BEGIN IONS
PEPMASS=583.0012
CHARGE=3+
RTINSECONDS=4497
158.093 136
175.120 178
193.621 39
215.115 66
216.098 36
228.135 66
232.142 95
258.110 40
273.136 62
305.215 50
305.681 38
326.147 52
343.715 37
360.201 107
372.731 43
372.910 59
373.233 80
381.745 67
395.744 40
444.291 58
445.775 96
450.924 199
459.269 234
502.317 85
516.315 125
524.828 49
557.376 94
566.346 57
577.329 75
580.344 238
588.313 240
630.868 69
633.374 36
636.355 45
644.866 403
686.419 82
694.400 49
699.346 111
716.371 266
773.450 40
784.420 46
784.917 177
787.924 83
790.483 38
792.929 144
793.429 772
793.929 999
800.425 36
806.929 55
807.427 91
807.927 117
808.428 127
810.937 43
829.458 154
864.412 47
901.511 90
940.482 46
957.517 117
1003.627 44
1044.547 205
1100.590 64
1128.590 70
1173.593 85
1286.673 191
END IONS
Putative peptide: [+304.2071]-RLESQLQEVQGR, probability 0.99
Mods: a TMTpro tag on the N-terminus; Calculated monoisotopic mass: 1745.9709 Da; Mass error: +6.2 ppm; Matched intensity: 49%; Source protein: Myosin-14 (Myh14, Q6URW6); Taxon: Mus musculus; Measured neutral mass: 1745.982 Da; Residues whose order the peaks leave open: none
Identified fragments: y1 +R = 175.12, y2 +G = 232.14, y3 +Q = 360.20, y4 +V = 459.27, y5 +E = 588.31, y6 +Q = 716.37, y7 +L = 829.46, y8 +Q = 957.52, y9 +S = 1044.55, y10 +E = 1173.59, y11 +L = 1286.67, b4 = 790.48, b4++ = 395.74, b6++ +QL = 516.32, b7++ +Q = 580.34, b8++ +E = 644.87, b9++ +V = 694.40, y1-NH3 = 158.09, y2-NH3 = 215.12, y6-NH3 = 699.35, y8-NH3 = 940.48, b2-NH3 = 557.38, b3-NH3 = 686.42, b3-NH3++ = 343.72, b4-NH3 = 773.45, b5-NH3 = 901.51, b8-NH3++ = 636.36, p-NH3+++ = 577.33, internal SQ = 216.10, internal VQ = 228.14, internal QE = 258.11, intact tag = 305.22

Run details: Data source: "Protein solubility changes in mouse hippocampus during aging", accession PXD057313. Sample origin: Mus musculus. Experimental condition: run type: fraction series; material: hippocampus; fraction: 34. Protease used: trypsin. The peptide ions were fragmented by HCD; the mass spectrometer was Orbitrap Exploris 480.